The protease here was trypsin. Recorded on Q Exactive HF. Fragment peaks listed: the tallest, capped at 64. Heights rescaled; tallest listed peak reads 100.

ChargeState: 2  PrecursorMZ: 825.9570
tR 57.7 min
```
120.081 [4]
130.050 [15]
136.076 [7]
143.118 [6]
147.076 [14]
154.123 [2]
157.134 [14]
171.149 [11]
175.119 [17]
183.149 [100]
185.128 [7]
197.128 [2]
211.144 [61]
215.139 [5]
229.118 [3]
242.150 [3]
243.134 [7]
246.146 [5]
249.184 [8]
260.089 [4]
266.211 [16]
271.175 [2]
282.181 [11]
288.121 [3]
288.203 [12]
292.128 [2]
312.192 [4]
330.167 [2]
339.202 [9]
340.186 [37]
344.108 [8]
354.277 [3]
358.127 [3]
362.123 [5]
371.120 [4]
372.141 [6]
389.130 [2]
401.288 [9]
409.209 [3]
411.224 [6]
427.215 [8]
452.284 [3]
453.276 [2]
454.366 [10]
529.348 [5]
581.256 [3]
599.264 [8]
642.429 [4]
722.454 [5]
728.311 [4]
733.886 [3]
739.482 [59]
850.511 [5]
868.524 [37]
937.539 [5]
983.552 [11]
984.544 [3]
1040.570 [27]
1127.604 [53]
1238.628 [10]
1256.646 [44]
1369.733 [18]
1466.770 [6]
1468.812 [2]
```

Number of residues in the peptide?
It contains 15 residues.

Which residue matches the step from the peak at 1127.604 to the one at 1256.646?
gap=129.042; residue=glutamate (E); residue mass=129.043

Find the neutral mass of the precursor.
It is 1649.899 Da, since (m/z − 1.00728) × 2 gives that value.

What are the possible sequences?
1) ALPLESGDEPLQILR, probability 0.99

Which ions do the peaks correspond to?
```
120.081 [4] ?
130.050 [15] ?
136.076 [7] ?
143.118 [6] ?
147.076 [14] ?
154.123 [2] ?
157.134 [14] a(2)
171.149 [11] ?
175.119 [17] y(1)
183.149 [100] int. LP-28
185.128 [7] b(2)
197.128 [2] ?
211.144 [61] int. LP
215.139 [5] int. LE-28
229.118 [3] ?
242.150 [3] int. LQ
243.134 [7] int. LE
246.146 [5] ?
249.184 [8] ?
260.089 [4] int. SGD
266.211 [16] ?
271.175 [2] y(2)-17
282.181 [11] b(3)
288.121 [3] ?
288.203 [12] y(2)
292.128 [2] ?
312.192 [4] ?
330.167 [2] int. LES
339.202 [9] int. PLQ
340.186 [37] int. PLE
344.108 [8] ?
354.277 [3] ?
358.127 [3] ?
362.123 [5] ?
371.120 [4] ?
372.141 [6] ?
389.130 [2] int. ESGD
401.288 [9] y(3)
409.209 [3] ?
411.224 [6] ?
427.215 [8] int. PLES
452.284 [3] int. PLQI
453.276 [2] ?
454.366 [10] ?
529.348 [5] y(4)
581.256 [3] ?
599.264 [8] int. PLESGD
642.429 [4] y(5)
722.454 [5] y(6)-17
728.311 [4] ?
733.886 [3] ?
739.482 [59] y(6)
850.511 [5] y(7)-18
868.524 [37] y(7)
937.539 [5] ?
983.552 [11] y(8)
984.544 [3] ?
1040.570 [27] y(9)
1127.604 [53] y(10)
1238.628 [10] y(11)-18
1256.646 [44] y(11)
1369.733 [18] y(12)
1466.770 [6] ?
1468.812 [2] ?
```

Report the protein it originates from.
6-phosphogluconolactonase (AFUA_2G05240, Q4WHI9, Aspergillus fumigatus), residues 134 to 148 (not unique: other genes encoding it, 1).

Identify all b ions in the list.
b2 and b3.

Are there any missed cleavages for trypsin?
No, none.

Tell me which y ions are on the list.
y1, y2, y3, y4, y5, y6, y7, y8, y9, y10, y11 and y12.